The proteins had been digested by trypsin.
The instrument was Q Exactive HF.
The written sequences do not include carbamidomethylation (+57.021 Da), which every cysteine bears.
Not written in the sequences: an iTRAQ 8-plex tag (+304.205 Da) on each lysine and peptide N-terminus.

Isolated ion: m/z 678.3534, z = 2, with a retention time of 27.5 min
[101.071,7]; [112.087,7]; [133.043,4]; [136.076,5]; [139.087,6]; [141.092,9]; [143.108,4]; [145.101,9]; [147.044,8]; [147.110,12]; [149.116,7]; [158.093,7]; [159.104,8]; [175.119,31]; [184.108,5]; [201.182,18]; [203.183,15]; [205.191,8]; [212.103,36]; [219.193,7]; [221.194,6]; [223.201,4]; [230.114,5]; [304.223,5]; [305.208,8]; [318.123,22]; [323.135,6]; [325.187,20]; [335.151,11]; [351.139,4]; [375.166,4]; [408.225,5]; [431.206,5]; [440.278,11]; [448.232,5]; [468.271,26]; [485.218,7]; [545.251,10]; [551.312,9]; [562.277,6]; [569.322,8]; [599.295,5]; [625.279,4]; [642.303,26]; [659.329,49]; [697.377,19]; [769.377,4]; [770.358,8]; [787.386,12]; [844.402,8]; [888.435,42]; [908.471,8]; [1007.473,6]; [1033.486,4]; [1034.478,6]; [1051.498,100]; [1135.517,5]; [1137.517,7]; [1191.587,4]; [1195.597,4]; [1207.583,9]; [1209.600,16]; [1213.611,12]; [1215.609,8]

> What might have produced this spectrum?
1. YTQPNICR (0.99)

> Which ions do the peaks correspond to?
y1+ at 175.119 | y2+ at 335.151 | y3+ at 448.232 | y4+ at 562.277 | y5+ at 659.329 | y6+ at 787.386 | y7+ at 888.435 | b1+ at 468.271 | b2+ at 569.322 | b3+ at 697.377 | b5+ at 908.471 | y1-NH3+ at 158.093 | y2-NH3+ at 318.123 | y3-NH3+ at 431.206 | y4-NH3+ at 545.251 | y5-NH3+ at 642.303 | y6-NH3+ at 770.358 | b2-H2O+ at 551.312 | a1+ at 440.278 | internal PN-CO at 184.108 | internal PN at 212.103 | internal TQ at 230.114 | internal PNI at 325.187 | internal PNIC at 485.218 | Q immonium at 101.071 | R-NH3 immonium at 112.087 | C(cam) immonium at 133.043 | Y immonium at 136.076

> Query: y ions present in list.
y1, y2, y3, y4, y5, y6 and y7.

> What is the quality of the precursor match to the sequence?
Expected m/z 678.3558; deviation -3.5 ppm.